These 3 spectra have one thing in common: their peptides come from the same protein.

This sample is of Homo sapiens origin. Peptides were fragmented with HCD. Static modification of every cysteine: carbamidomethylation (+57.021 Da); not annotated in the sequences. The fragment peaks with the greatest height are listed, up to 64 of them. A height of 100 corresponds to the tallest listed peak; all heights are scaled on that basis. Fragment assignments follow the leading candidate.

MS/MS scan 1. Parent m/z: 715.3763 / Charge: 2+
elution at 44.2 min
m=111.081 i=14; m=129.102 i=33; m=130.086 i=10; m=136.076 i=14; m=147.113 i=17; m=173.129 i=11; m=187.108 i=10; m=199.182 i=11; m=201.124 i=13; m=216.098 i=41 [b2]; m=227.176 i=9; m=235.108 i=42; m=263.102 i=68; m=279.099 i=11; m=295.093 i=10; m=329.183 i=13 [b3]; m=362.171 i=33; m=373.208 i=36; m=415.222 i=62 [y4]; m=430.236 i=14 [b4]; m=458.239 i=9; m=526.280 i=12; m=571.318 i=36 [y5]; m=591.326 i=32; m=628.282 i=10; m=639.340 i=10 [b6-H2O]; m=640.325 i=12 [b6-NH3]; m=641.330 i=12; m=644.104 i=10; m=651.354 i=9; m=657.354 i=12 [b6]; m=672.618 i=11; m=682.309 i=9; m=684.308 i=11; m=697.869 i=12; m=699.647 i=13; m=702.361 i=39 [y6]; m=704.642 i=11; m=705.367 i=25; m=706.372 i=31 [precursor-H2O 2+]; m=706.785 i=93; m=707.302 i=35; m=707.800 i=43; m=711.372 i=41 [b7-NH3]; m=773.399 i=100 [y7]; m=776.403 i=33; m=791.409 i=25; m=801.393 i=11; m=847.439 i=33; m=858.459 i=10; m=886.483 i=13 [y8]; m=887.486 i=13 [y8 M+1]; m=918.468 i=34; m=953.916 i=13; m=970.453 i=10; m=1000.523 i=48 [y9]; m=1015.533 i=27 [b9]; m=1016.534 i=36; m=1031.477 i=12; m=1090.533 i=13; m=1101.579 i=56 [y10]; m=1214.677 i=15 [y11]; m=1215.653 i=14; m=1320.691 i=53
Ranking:
- NTLTNIAMRPGLE, very high, 99%

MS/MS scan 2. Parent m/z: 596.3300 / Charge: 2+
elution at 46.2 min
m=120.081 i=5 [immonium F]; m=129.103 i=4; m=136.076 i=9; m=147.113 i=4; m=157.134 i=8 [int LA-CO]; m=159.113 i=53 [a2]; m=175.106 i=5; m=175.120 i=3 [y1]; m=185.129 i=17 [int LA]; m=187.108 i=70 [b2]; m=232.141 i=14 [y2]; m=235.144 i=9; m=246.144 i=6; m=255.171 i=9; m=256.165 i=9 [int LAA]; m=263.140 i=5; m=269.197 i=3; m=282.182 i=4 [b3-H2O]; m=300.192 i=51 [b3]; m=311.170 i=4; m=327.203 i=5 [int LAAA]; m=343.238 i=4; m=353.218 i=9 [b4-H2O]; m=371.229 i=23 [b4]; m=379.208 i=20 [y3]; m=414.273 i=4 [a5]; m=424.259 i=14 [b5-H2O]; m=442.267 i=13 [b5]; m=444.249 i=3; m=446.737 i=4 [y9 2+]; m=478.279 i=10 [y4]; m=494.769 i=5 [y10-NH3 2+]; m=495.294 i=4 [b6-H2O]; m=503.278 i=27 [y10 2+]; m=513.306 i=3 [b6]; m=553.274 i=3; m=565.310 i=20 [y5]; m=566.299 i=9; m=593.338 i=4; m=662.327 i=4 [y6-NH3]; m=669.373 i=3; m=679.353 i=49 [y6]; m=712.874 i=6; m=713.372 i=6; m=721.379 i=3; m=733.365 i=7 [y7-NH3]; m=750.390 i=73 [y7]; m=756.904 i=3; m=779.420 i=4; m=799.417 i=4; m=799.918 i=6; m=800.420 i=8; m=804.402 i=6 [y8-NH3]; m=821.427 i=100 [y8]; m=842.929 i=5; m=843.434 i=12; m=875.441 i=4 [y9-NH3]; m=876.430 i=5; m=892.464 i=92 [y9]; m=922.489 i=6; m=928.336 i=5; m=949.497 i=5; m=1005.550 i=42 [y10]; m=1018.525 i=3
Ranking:
- SVLAAANSVFGR, very high, 99%

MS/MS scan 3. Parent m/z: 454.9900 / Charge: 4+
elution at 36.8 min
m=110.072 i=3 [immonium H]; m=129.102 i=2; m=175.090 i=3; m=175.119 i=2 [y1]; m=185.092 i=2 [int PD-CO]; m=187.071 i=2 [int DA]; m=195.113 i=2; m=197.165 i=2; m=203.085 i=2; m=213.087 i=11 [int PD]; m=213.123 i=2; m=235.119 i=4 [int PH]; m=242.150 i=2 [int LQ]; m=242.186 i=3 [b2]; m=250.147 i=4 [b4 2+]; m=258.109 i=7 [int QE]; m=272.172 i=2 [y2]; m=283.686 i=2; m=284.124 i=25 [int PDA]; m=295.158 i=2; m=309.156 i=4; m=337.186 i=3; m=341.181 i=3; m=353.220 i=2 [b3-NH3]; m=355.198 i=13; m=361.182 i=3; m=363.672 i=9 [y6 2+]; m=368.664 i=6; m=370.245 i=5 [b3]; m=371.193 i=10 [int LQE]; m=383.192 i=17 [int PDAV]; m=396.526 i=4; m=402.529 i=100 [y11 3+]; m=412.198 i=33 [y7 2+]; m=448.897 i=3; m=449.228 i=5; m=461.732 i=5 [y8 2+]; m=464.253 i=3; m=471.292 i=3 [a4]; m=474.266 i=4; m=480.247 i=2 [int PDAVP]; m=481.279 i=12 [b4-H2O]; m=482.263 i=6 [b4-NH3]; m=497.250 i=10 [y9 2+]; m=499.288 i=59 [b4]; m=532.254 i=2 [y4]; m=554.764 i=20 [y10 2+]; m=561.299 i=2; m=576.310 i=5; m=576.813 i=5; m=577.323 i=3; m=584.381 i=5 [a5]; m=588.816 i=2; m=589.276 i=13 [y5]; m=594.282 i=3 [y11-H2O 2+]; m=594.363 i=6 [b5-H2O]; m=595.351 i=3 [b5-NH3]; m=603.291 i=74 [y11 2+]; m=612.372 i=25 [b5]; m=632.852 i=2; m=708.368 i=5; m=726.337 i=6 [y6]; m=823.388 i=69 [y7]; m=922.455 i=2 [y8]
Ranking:
- KLQELPDAVPHGEMPR, very high, 99%

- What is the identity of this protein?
  DNA replication licensing factor MCM5 (MCM5, P33992).

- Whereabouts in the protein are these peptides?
  NTLTNIAMRPGLE (177-189), KLQELPDAVPHGEMPR (228-243), SVLAAANSVFGR (483-494).

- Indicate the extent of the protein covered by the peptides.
  Coverage by residue: 41 of 734 (6%).